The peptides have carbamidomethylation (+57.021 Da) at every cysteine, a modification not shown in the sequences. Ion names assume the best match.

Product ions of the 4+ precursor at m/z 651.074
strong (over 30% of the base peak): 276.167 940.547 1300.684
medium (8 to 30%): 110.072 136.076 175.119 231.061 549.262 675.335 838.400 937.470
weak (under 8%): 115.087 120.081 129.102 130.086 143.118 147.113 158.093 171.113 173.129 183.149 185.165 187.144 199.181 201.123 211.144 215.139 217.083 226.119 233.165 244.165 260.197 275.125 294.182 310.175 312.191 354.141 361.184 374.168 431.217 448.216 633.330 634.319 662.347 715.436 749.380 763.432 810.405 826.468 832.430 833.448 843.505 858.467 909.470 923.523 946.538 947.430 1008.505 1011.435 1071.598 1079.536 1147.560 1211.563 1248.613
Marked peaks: 838.40 [b7]; 136.08 [imm. Y]; 175.12 [y1]; 549.26 [y5]; 937.47 [b8]; 675.34 [b6]; 110.07 [imm. H]; 431.22 [b4]; 120.08 [imm. F]; 1008.51 [b9]; 662.35 [y6]; 749.38 [y7]; 448.22 [y4]; 810.41 [a7]; 312.19 [int. PLT]; 275.13 [b2]; 294.18 [int. PLT-H2O]; 1248.61 [y12-CH4SO]; 1147.56 [y11-CH4SO]; 361.18 [y3]; 158.09 [y1-NH3]; 1011.44 [y9]; 1211.56 [y11]; 909.47 [a8]; 1079.54 [b10]
Peptide candidates:
1) HHGVPFYVAAPLTSIDM(ox)SLTSGER (confidence 99%)
Calculated mass: 2600.2693 Da
Intensity explained: 33%
Cleavages seen: 15 of 23
Protein: Methylthioribose-1-phosphate isomerase (LOC118268621, A0A9R0ECL9)
Location: 269-292
Observed mass: 2600.267 Da
Order not shown by the fragments: G3-V4, P5-F6, P11-T13, S14-I15, D16-M17, G22-E23

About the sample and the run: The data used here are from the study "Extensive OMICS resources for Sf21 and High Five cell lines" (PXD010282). Organisms in this study: Spodoptera frugiperda and Trichoplusia ni. Sample conditions: strain: Sf21; material: cells; extract: tryptic peptides, high pH reversed-phase prefractionated; method: MaxQuant Andromeda peak list, HCD FTMS. For digestion, trypsin was used. The peak lists were processed by MaxQuant, which moves fragments of known charge to their 1+ m/z.